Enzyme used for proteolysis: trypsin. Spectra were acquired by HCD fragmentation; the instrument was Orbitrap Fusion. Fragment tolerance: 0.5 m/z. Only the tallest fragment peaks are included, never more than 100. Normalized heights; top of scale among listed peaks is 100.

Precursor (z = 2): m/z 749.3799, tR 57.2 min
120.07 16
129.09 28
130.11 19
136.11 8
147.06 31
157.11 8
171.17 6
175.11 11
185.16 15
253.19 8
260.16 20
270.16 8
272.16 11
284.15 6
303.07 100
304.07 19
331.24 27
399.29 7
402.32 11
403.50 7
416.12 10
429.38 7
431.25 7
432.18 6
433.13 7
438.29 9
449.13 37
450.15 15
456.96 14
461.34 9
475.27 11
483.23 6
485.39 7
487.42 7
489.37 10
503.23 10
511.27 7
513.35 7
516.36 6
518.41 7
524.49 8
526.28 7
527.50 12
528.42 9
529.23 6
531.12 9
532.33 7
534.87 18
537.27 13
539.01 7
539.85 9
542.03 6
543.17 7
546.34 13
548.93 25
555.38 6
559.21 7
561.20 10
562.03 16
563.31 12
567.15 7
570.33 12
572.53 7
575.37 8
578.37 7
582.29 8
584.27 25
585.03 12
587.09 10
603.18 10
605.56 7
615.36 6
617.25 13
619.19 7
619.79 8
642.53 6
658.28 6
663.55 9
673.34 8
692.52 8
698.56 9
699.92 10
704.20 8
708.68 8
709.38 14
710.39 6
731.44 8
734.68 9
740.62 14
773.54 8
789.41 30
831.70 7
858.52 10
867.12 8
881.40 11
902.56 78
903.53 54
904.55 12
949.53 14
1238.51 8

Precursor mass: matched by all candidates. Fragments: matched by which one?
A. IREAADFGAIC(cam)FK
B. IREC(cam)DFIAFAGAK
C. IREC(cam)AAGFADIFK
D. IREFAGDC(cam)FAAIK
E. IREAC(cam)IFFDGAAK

Option: D; peptide: IREFAGDC(cam)FAAIK.

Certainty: 0.99
Peaks accounted for: 147.06 is y1, 260.16 is y2, 331.24 is y3, 402.32 is y4, 709.38 is y6, 881.40 is y8, 270.16 is b2, 399.29 is b3, 546.34 is b4, 617.25 is b5, 789.41 is b7, 949.53 is b8, 475.27 is b8(2+), 548.93 is b9(2+), 1238.51 is b11, 129.09 is y1-H2O, 253.19 is b2-NH3, 518.41 is a4, 740.62 is precursor-H2O(2+), 120.07 is F immonium, 710.39 is y6 M+1